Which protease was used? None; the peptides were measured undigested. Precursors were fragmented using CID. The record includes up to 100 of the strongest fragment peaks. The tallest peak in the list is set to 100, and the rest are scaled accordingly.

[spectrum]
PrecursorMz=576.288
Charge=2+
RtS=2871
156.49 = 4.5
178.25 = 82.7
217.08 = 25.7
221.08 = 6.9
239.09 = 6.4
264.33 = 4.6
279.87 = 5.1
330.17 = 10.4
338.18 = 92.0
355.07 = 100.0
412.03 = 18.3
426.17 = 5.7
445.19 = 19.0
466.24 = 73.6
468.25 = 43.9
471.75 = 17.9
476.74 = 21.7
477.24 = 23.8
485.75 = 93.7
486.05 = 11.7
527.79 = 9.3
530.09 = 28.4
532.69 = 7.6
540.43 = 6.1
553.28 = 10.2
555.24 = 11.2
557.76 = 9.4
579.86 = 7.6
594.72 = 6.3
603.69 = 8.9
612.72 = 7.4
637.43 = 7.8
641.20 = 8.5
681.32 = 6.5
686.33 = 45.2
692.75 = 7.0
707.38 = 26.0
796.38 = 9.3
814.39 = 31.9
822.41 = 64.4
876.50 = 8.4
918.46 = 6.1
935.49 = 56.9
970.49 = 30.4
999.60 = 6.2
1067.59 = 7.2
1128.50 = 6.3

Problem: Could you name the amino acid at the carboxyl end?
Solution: Tyrosine, Y.

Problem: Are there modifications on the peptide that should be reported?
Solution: No.

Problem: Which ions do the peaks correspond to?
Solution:
485.75 b8++
338.18 y2+
466.24 y3+
822.41 y6+
935.49 y7+
686.33 b6+
468.25 y7++
814.39 b7+
970.49 b8+
707.38 y5+
217.08 b2+
477.24 b8-NH3++
476.74 b8-H2O++
445.19 b4+
555.24 b5-H2O+
330.17 b3+
796.38 b7-H2O+
918.46 y7-NH3+

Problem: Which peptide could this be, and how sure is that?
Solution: SELDQIQRY, probability 99%

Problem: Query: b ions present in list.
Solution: b2, b3, b4, b6, b7 and b8.

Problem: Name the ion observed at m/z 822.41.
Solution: m/z 822.41 represents y6+, namely the last 6 residues (DQIQRY), charge 1+.

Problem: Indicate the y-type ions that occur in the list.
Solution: y2, y3, y5, y6 and y7.

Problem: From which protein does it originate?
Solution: C2 domain-containing protein 3 (C2CD3, Q4AC94), residues 1891 to 1899.